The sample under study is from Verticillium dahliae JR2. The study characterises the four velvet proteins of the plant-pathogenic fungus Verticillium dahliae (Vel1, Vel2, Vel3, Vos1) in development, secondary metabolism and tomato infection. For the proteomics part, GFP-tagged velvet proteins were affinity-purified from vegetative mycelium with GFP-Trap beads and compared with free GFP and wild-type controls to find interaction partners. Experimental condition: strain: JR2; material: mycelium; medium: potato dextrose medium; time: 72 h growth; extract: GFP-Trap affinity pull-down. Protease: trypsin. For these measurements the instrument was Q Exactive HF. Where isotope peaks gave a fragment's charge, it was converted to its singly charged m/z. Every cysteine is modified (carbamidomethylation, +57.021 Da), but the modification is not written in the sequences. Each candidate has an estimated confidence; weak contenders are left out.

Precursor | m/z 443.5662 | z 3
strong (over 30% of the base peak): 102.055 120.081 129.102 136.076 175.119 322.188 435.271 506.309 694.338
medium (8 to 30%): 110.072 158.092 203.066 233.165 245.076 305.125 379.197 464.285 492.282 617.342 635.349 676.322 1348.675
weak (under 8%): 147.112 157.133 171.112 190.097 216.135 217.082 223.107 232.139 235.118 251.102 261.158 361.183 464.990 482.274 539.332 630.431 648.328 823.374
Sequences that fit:
#1 KSYISDEALFR [0.99]
Modifications: none; Monoisotopic mass: 1327.6772 Da; Matched intensity: 84%; Bond coverage: 8 of 10; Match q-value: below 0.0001; From protein: Transaldolase (BJF96_g5255, A0A444RSW9); Protein's organism: Verticillium dahliae; Precursor neutral mass: 1327.677 Da; Residues whose order the peaks leave open: K1-S2, S5-D6
Peak assignments: E immonium (102.055) | F immonium (120.081) | Y immonium (136.076) | y(1)-17 (158.092) | y(1) (175.119) | int SD (203.066) | b(2) (216.135) | int DE-28 (217.082) | int SY-28 (223.107) | int LF-28 (233.165) | int DE (245.076) | int SY (251.102) | int LF (261.158) | y(2) (322.188) | b(3)-18 (361.183) | b(3) (379.197) | y(3) (435.271) | a(4) (464.285) | b(4) (492.282) | y(4) (506.309) | y(5)-18 (617.342) | y(5) (635.349) | b(6)-18 (676.322) | b(6) (694.338) | b(7) (823.374)